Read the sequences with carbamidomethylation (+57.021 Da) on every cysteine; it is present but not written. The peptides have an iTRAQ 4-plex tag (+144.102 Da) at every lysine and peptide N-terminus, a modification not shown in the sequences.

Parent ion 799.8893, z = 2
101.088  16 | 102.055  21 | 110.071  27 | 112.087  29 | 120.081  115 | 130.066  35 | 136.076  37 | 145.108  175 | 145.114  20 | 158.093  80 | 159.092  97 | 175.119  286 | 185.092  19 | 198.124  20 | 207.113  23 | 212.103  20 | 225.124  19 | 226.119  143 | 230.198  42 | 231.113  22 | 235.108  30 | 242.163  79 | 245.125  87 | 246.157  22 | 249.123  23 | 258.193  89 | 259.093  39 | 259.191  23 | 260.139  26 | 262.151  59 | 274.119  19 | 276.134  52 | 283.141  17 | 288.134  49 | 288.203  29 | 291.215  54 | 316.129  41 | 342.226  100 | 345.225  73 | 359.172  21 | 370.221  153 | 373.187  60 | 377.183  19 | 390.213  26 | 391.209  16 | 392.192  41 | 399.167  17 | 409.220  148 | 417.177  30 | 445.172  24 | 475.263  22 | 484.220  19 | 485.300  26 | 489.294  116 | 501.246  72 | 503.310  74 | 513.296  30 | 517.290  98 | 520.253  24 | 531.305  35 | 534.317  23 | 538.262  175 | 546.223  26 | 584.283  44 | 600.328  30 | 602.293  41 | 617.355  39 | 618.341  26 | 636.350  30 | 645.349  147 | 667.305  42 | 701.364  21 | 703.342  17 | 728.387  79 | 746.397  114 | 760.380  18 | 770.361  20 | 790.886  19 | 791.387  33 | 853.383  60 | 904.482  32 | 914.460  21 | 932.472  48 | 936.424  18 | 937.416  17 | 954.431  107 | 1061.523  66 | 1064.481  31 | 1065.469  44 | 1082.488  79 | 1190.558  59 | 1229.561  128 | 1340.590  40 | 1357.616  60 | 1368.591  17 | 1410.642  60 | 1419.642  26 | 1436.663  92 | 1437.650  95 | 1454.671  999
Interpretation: PQFQTWEEFSR [confident]
Precursor error: -0.4 ppm
Bonds covered: 10 of 10
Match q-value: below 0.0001
Protein: Signal recognition particle 9 kDa protein (Srp9, P49962)
Residues: 2-12
Species: Mus musculus
Observed mass: 1597.764 Da
Order not fixed by the main ion series: none
Fragment annotation:
102.055	immonium E
112.087	immonium R-NH3
120.081	immonium F
145.108	intact tag
158.093	y1-NH3
159.092	immonium W
175.119	y1
207.113	FS-CO internal
235.108	FS internal
242.163	b1
245.125	y2-NH3
259.093	EE internal
260.139	TW-CO internal
262.151	y2
276.134	QF internal
288.134	TW internal
316.129	WE internal
342.226	a2
359.172	FQT-H2O internal
370.221	b2
377.183	FQT internal
391.209	y3-H2O
392.192	y3-NH3
399.167	TWE-H2O internal
409.220	y3
417.177	TWE internal
445.172	WEE internal
489.294	a3
517.290	b3
520.253	y4-H2O
538.262	y4
546.223	TWEE internal
617.355	a4
645.349	b4
667.305	y5
728.387	b5-H2O
746.397	b5
790.886	precursor-H2O^2
791.387	precursor-H2O^2 isotope
853.383	y6
904.482	a6
914.460	b6-H2O
932.472	b6
936.424	y7-H2O
954.431	y7
1061.523	b7
1064.481	y8-H2O
1065.469	y8-NH3
1082.488	y8
1190.558	b8
1229.561	y9
1340.590	y10-NH3
1357.616	y10

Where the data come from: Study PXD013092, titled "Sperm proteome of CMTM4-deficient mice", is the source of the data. Sample origin: Mus musculus. Experimental condition: material: sperm; itraq mix: Cmtm4 knockout and wild type. Protease: trypsin. Source instrument: Q Exactive.